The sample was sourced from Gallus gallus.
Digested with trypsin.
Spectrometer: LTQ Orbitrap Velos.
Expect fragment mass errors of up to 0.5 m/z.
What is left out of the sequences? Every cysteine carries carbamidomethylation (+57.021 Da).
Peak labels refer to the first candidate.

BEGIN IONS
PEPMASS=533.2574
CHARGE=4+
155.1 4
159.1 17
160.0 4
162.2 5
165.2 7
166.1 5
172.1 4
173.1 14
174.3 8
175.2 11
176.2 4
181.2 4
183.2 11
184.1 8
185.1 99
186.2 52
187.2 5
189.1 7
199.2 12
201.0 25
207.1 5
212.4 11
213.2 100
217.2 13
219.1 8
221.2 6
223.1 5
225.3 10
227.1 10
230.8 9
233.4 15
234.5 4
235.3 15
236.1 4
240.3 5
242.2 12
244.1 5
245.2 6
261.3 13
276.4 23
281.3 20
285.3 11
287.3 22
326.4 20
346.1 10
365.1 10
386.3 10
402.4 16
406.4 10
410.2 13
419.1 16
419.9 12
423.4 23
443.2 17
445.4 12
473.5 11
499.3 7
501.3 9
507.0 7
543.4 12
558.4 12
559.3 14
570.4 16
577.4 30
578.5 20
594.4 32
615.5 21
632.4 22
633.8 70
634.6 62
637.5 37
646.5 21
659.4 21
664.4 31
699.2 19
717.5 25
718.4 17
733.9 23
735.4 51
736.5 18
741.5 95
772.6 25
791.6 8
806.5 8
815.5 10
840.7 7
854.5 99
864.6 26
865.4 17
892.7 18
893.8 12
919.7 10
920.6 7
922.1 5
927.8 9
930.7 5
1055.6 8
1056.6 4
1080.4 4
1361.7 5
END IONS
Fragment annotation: 735.4 = b7; 664.4 = b6; 577.4 = b5; 864.6 = b8; 717.5 = b7-H2O; 772.6 = y6; 733.9 = y12²⁺; 287.3 = a3; 659.4 = y5; 646.5 = b6-H2O; 865.4 = b8 iso1; 559.3 = b5-H2O; 919.7 = y7; 791.6 = b14-H2O²⁺; 920.6 = y7 iso1
Top candidate: GKEDFSAEPLHFLQCHSK 0.99
Mods: only the fixed ones
Chemical formula: C94H140N26O29S
Calculated monoisotopic mass: 2129.0000 Da
Intensity explained: 18%
Cleavages seen: 7 of 17
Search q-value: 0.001
Protein match: Leucine-rich repeat and WD repeat-containing protein 1 (LRWD1, A0A8V1AHE4)
Taxon: Gallus gallus
Observed mass: 2129.000 Da
Residues whose order the peaks leave open: G1-F5, P9-H11, Q14-K18